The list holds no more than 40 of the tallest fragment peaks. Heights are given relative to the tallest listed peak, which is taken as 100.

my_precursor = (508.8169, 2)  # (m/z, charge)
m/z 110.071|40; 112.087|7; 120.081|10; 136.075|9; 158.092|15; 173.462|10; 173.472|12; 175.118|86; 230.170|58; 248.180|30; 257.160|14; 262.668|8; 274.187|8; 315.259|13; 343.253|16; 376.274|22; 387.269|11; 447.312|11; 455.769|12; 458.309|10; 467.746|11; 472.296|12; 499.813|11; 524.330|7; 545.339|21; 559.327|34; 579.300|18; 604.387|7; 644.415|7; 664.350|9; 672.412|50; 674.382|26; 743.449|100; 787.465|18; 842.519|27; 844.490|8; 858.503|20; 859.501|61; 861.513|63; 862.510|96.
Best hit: (tmt)-IESLAVR, 99%
Modified residues: a TMT 6/10/11-plex tag on the N-terminus; Calculated monoisotopic mass: 1015.6229 Da; Matched intensity: 51%; Backbone bonds with an ion: 6 of 6; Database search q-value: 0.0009; From protein: Uncharacterized protein (CTHT_0025180, G0S5W6); Taxon: Chaetomium thermophilum; Observed mass: 1015.619 Da; Residues the ladder does not order: none
Assignments: 175.118 y(1); 274.187 y(2); 458.309 y(4); 545.339 y(5); 674.382 y(6); 343.253 b(1); 472.296 b(2); 559.327 b(3); 672.412 b(4); 743.449 b(5); 842.519 b(6); 158.092 y(1)-NH3; 257.160 y(2)-NH3; 315.259 a(1); 644.415 a(4); 499.813 parent-H2O++; 112.087 imm R-NH3; 230.170 whole tag

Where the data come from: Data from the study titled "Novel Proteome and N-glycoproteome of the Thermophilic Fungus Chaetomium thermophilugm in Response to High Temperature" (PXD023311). Sample organism: Thermochaetoides thermophila. The sample: strain: CGMCC 3.17990; material: mycelium; medium: CCM medium; time: 3 days growth; temperature: 30, 50 and 55 °C mixed in one TMT set; fraction: 11. Enzyme used for proteolysis: trypsin. The measurements used Q Exactive Plus as the mass spectrometer and HCD for fragmentation.